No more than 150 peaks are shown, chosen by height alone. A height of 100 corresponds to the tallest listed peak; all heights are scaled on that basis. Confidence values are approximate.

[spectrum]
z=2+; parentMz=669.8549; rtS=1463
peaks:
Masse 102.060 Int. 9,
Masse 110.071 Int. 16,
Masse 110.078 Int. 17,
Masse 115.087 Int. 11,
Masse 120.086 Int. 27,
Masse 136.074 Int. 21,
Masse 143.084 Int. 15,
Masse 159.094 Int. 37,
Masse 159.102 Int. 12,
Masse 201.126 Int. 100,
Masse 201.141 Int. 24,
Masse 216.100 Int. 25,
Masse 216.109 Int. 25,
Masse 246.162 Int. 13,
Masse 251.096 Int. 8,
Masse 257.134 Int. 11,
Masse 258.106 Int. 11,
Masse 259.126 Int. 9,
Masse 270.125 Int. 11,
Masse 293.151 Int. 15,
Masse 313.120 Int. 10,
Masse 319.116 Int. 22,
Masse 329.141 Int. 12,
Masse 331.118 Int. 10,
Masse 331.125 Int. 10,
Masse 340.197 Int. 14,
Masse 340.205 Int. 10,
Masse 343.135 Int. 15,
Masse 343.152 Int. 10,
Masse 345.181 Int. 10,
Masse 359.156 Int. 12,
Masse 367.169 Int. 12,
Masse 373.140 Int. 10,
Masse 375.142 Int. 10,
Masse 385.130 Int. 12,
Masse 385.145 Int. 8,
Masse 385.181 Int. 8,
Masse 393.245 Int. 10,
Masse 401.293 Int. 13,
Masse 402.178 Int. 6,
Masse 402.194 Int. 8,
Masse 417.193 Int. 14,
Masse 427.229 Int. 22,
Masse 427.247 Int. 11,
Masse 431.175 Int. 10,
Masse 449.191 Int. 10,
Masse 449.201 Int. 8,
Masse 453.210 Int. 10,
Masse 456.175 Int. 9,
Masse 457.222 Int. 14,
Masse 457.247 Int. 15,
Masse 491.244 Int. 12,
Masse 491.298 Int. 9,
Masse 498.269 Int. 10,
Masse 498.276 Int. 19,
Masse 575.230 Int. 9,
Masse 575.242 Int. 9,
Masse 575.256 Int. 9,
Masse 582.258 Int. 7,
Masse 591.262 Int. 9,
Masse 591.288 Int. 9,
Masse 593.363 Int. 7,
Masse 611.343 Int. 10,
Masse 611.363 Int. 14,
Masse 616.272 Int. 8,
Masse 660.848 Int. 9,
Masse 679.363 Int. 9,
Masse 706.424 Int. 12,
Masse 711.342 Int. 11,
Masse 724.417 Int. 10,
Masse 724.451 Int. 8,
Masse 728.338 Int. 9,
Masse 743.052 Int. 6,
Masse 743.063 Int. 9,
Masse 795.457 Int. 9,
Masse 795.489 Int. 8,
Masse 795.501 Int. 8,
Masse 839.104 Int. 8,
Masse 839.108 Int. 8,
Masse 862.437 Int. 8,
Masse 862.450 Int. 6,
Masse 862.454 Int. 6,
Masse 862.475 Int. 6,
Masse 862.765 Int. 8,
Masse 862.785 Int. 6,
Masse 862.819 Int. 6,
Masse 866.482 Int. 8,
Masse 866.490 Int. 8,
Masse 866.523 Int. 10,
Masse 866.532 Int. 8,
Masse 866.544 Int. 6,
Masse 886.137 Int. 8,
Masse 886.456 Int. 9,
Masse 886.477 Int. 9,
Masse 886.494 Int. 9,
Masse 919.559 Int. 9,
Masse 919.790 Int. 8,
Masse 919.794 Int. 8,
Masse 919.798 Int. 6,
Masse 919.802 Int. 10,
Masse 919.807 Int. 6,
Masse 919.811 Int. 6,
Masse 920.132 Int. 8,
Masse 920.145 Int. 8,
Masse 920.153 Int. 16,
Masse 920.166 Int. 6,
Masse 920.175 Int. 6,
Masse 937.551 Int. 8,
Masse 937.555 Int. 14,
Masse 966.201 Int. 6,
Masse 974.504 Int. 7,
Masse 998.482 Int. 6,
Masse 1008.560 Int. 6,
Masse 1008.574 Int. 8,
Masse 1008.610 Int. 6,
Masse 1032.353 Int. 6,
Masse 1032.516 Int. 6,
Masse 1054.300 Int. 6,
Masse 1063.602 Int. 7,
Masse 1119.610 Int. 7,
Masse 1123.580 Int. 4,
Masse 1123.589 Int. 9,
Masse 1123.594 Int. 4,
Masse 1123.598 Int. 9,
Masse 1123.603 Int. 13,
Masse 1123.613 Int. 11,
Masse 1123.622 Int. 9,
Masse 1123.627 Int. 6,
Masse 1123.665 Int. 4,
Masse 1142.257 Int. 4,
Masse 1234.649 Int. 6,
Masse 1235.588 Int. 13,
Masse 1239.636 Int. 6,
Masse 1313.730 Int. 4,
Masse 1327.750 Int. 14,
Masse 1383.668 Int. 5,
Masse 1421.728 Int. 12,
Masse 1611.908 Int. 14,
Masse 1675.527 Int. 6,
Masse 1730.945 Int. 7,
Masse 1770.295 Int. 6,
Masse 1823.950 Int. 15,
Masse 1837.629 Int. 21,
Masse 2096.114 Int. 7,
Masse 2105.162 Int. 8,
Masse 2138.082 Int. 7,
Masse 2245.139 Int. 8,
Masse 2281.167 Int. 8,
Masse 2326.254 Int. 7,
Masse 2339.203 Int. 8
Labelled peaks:
- 110.071: imm H
- 216.100: b2
- 313.120: b3-H2O
- 331.125: b3
- 340.197: y3
- 385.130: b4-NH3
- 427.229: y4
- 456.175: b5-NH3
- 498.269: y5
- 611.343: y6
- 660.848: precursor-H2O++
- 706.424: y7-H2O
- 711.342: b8-NH3
- 795.457: y8
- 866.523: y9
- 937.551: y10
- 1008.574: y11
- 1123.613: y12
Top hit: NTDAAAALLASHAI
Chance of being right: 0.99
PTMs: none
Chemical formula: C57H95N17O20
Calculated mass: 1337.6939 Da
Mass error: +1.0 ppm
Matched intensity: 13%
Bonds covered: 9 of 13
Protein match: Neurogenic locus notch homolog protein 2 (NOTCH2, Q04721)
Organism: Homo sapiens
Neutral mass: 1337.695 Da
Residues the ladder does not order: N1-T2, A7-L8, H12-I14

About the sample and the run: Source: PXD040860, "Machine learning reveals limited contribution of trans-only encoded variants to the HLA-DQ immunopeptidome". Source organism: Homo sapiens. No protease digestion was performed before the peptides were measured. Acquisition was done on TripleTOF 5600.